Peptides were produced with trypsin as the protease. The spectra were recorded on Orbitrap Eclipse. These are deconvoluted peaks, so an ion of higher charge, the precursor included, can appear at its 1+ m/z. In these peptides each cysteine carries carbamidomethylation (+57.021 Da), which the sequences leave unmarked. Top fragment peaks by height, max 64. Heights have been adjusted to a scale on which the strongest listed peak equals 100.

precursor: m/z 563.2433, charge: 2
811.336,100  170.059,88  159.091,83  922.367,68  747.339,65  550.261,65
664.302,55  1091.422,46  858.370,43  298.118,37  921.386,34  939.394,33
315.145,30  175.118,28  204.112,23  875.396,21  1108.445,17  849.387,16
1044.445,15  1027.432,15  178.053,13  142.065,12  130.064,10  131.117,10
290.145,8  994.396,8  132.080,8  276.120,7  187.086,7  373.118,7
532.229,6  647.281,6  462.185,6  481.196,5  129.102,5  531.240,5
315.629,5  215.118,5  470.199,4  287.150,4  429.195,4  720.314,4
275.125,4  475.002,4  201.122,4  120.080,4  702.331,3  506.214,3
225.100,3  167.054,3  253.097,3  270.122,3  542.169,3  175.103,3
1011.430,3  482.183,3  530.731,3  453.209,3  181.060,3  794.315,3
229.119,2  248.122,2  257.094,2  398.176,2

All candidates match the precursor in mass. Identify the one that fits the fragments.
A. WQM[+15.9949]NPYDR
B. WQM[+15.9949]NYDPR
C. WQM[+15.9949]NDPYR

A.

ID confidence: 99%
Assignments: 175.118 [y1], 290.145 [y2], 453.209 [y3], 550.261 [y4], 664.302 [y5], 811.336 [y6], 939.394 [y7], 470.199 [y7++], 315.145 [b2], 462.185 [b3], 647.281 [y5-NH3], 747.339 [y6-CH4SO], 794.315 [y6-NH3], 875.396 [y7-CH4SO], 921.386 [y7-H2O], 922.367 [y7-NH3], 298.118 [b2-NH3], 287.150 [a2], 531.240 [precursor-CH4SO++], 159.091 [imm W]